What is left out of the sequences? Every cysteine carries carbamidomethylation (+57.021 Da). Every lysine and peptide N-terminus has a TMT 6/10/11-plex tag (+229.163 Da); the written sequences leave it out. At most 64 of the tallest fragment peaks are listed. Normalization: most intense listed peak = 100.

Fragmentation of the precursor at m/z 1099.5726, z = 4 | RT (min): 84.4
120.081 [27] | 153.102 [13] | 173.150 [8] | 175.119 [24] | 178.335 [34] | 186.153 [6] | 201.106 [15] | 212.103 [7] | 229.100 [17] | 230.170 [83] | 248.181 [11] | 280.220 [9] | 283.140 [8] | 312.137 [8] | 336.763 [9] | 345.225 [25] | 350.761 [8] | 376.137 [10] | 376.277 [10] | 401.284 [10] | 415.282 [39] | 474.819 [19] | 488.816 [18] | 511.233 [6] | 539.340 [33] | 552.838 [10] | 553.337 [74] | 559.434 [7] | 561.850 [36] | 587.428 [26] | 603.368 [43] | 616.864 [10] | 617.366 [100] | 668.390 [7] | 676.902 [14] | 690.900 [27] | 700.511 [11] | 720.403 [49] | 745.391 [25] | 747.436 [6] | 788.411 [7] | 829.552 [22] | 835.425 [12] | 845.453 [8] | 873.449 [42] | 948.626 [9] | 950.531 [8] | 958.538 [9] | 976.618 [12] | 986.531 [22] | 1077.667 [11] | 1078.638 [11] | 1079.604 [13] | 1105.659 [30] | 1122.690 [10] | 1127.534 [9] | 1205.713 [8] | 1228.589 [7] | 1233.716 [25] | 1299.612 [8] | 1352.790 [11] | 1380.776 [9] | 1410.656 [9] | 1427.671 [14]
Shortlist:
#1 KIEFEQFLPM[Oxidation]MQAISNNKDQATYEDFVEGLR - 0.50
#2 KIEFEQFLPMM[Oxidation]QAISNNKDQATYEDFVEGLR - 0.45
Too few site-determining ions to place the modification firmly.
Observed mass: 4394.261 Da
Fragment matches (top candidate): y_1 (175.119), y_3 (345.225), y_6 (720.403), y_7 (835.425), y_9 (1127.534), y_10 (1228.589), y_11 (1299.612), y_12 (1427.671), b_1 (587.428), b_2 (700.511), b_2^2 (350.761), b_3 (829.552), b_3^2 (415.282), b_4 (976.618), b_4^2 (488.816), b_5 (1105.659), b_5^2 (553.337), b_6 (1233.716), b_6^2 (617.366), b_7 (1380.776), b_7^2 (690.900), b_8^2 (747.436), y_12-17 (1410.656), a_1 (559.434), a_4 (948.626), a_5 (1077.667), a_7 (1352.790), internal PM[Oxidation]M (376.137), imm. F (120.081), tag ion (230.170)

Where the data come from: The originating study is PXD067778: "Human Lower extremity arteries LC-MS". Taxon: Homo sapiens. The sample: material: lower extremity artery. Digest: trypsin. Tandem mass spectra were obtained on TripleTOF 5600 by means of HCD fragmentation.